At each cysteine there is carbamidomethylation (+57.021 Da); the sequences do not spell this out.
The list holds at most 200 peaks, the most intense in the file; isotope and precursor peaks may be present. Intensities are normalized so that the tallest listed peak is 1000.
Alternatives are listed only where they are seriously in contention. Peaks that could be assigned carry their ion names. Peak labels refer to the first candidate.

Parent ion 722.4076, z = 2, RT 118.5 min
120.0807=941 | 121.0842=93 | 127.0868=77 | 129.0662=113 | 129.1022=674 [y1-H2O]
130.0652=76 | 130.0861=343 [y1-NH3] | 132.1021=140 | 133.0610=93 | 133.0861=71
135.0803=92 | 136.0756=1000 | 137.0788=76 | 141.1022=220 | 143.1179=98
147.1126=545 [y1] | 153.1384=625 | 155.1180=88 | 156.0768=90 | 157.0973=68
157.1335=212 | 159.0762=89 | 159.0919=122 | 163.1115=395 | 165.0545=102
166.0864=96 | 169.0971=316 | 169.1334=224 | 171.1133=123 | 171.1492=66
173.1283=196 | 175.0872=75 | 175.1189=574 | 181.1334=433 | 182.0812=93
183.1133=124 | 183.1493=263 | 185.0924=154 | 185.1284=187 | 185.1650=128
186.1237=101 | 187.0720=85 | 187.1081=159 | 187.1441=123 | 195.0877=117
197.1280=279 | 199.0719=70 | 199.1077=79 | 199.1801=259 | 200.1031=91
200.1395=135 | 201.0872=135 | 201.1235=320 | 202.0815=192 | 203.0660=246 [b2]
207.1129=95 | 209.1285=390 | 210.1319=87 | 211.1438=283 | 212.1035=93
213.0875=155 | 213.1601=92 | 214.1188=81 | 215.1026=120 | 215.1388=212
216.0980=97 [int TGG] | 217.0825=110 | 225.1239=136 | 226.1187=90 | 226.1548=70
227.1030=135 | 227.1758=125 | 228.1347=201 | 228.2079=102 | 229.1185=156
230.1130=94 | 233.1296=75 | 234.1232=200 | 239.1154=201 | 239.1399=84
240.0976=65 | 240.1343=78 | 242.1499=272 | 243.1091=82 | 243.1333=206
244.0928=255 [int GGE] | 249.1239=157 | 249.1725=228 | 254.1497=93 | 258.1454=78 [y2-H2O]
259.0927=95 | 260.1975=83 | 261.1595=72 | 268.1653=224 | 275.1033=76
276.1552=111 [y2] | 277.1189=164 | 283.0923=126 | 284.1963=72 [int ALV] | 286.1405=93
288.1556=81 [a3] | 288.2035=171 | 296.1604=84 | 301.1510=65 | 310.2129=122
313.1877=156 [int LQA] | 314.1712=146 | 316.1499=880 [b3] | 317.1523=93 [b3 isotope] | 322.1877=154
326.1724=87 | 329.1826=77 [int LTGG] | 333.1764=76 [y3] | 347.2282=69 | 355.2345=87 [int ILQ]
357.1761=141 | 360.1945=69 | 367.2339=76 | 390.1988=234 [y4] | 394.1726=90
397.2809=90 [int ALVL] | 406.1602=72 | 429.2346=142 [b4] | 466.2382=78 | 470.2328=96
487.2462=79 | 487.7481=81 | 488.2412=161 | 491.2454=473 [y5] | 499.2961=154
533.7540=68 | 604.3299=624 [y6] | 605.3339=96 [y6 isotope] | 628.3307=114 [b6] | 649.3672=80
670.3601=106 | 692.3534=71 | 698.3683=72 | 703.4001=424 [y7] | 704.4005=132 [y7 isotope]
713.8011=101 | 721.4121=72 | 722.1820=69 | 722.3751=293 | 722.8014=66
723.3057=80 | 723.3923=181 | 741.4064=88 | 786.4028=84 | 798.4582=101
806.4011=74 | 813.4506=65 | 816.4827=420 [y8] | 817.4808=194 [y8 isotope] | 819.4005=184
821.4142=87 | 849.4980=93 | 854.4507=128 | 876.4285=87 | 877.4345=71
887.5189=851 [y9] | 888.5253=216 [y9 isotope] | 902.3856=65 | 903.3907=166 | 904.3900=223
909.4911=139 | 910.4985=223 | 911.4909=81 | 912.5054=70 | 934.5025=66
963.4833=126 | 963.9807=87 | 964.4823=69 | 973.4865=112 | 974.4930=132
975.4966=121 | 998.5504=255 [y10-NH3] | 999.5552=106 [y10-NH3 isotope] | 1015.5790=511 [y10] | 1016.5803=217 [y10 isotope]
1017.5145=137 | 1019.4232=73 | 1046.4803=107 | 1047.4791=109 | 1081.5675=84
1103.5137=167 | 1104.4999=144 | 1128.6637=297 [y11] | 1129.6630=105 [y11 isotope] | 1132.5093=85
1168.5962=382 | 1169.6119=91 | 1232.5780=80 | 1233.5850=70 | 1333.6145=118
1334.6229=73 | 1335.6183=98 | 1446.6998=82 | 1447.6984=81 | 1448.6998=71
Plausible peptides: {"SDILQALVLTGGEK": 0.99}
Modifications: none | Molecular formula: C63H110N16O22 | Calculated monoisotopic mass: 1442.7981 Da | Cleavages seen: 12 of 13 | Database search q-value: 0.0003 | Protein: 5'-AMP-activated protein kinase subunit gamma-1 (PRKAG1, P54619) | Location: 316-329 | Neutral mass: 1442.801 Da | Specificity: one end was not made by the enzyme | Residues the ladder does not order: S1-D2

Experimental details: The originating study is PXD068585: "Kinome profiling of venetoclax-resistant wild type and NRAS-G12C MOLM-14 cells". The sample material stems from Homo sapiens. Sample details: strain: MOLM-14; material: cells; genotype: NRAS G12C; extract: multiplexed kinase inhibitor bead enrichment. The sample was digested using trypsin. Instrument = Q Exactive HF; fragmentation = HCD.